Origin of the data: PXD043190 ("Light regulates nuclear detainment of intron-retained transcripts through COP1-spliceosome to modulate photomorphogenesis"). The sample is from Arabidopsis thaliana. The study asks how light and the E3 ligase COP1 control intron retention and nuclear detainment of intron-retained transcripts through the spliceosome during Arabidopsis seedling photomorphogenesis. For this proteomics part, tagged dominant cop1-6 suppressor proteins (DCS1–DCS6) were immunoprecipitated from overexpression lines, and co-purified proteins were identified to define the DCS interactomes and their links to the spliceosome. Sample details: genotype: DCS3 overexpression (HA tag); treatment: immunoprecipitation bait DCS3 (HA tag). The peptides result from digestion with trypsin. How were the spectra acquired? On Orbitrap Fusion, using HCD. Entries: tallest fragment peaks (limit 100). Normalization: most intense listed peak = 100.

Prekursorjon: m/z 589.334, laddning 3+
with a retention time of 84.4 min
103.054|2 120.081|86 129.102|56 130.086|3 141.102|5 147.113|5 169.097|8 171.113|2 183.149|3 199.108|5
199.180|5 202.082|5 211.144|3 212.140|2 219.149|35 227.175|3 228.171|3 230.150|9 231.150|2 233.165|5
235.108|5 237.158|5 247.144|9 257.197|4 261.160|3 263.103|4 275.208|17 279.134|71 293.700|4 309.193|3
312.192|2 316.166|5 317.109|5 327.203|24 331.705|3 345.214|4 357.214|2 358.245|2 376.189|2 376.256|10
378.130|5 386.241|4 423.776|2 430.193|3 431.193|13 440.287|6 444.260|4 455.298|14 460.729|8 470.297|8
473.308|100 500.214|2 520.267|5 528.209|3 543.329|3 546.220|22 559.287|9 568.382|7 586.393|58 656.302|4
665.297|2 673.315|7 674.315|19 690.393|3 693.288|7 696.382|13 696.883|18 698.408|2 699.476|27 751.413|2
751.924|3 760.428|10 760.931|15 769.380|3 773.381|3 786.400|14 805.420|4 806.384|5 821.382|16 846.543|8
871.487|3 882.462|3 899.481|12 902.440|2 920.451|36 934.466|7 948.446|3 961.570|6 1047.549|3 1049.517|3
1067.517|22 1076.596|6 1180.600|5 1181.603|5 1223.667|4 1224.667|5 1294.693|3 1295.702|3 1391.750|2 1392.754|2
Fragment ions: 147.113 y1 +K, 275.208 y2 +K, 376.256 y3 +T, 473.308 y4 +P, 237.158 y4²⁺, 586.393 y5 +L, 293.700 y5²⁺, 699.476 y6 +I, 846.543 y7 +F, 423.776 y7²⁺, 961.570 y8 +D, 1076.596 y9 +D, 1223.667 y10 +F, 1294.693 y11 +A, 1391.750 y12 +P, 696.382 y12²⁺, 760.428 y13²⁺ +K, 247.144 b2 +FV, 543.329 b5 +KPA, 690.393 b6 +F, 805.420 b7 +D, 920.451 b8 +D, 460.729 b8²⁺, 1067.517 b9 +F, 1180.600 b10 +I, 129.102 y1-H2O, 130.086 y1-NH3, 257.197 y2-H2O, 358.245 y3-H2O, 455.298 y4-H2O, 568.382 y5-H2O, 902.440 b8-H2O, 1049.517 b9-H2O, 219.149 a2, 141.102 int(PA-CO), 169.097 int(PA), 171.113 int(PT-CO), 183.149 int(LP-CO), 199.108 int(PT), 199.180 int(IL-CO), 211.144 int(LP), 212.140 int(TK-H2O), 227.175 int(IL), 228.171 int(VK), 230.150 int(TK), 233.165 int(FI-CO), 235.108 int(FD-CO), 261.160 int(FI), 263.103 int(FD), 309.193 int(PTK-H2O), 312.192 int(LPT), 316.166 int(PAF), 327.203 int(PTK), 376.189 int(DFI), 378.130 int(FDD), 431.193 int(PAFD), 440.287 int(LPTK), 444.260 int(KPAF), 546.220 int(PAFDD), 693.288 int(PAFDDF), 120.081 F immonium, 696.883 y12²⁺+i, 760.931 y13²⁺+i, 1181.603 b10+i, 1224.667 y10+i, 1295.702 y11+i, 1392.754 y12+i
Sequence: FVKPAFDDFILPTKK (confident)
Mods: none; Calculated monoisotopic mass: 1764.9814 Da; Share of listed intensity explained: 77%; Backbone bonds with an ion: 13 of 14; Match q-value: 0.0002